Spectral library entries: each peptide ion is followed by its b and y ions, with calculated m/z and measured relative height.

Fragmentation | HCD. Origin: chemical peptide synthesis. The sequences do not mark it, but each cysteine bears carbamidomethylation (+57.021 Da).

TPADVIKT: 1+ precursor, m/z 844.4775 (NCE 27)
248.16[10%] y2
385.17[34%] b4
484.24[100%] b5
597.32[80%] b6
743.43[17%] y7

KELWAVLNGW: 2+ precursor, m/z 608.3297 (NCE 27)
205.10[50%] y1
258.14[7%] b2
262.12[62%] y2
364.21[2%] b6++
371.23[22%] b3
376.16[23%] y3
420.75[2%] b7++
477.77[1%] b8++
489.25[20%] y4
506.28[8%] b9++
557.31[27%] b4
588.31[9%] y5
628.35[37%] b5
659.35[7%] y6
727.41[100%] b6
840.50[53%] b7
845.43[5%] y7
954.54[29%] b8
958.51[1%] y8
1011.56[35%] b9

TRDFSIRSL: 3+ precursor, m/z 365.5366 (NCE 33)
132.10[12%] y1
187.10[4%] b3++
219.13[6%] y2
258.16[13%] b2
304.15[2%] b5++
373.18[96%] b3
375.24[100%] y3
438.74[6%] b7++
488.32[93%] y4
497.28[3%] y8++
520.25[32%] b4
575.35[59%] y5
607.28[21%] b5
722.42[2%] y6

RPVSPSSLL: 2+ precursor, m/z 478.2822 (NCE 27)
132.10[28%] y1
245.19[15%] y2
254.16[2%] b2
269.16[1%] b5++
312.68[1%] b6++
332.22[1%] y3
353.23[5%] b3
356.19[4%] b7++
412.73[6%] b8++
419.25[1%] y4
440.26[12%] b4
516.30[3%] y5
537.31[1%] b5
603.33[1%] y6
624.35[12%] b6
711.38[100%] b7
824.46[52%] b8

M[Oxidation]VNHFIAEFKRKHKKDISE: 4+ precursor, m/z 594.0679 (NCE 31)
148.06[100%] y1
235.09[27%] y2
247.11[6%] b2
323.14[10%] b5++
472.61[14%] y11+++
498.21[10%] b4
539.30[14%] y13+++
591.30[7%] y5
594.99[76%] b14+++
626.02[11%] y15+++
634.88[13%] y10++
645.28[13%] b5
671.71[12%] y16+++
708.41[30%] y11++
709.72[34%] y17+++
713.73[20%] b17+++
719.39[7%] y6
742.74[33%] b18+++
742.74[33%] y18+++
772.93[26%] y12++
808.45[50%] y13++
864.99[19%] y14++
938.53[7%] y15++
958.45[6%] b8

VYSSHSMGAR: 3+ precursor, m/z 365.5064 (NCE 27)
175.12[27%] y1
263.14[6%] b2
303.18[18%] y3
329.66[88%] y6++
373.17[35%] y7++
416.69[73%] y8++
434.22[28%] y4
498.22[62%] y9++
521.25[100%] y5
658.31[21%] y6
745.34[19%] y7
832.37[14%] y8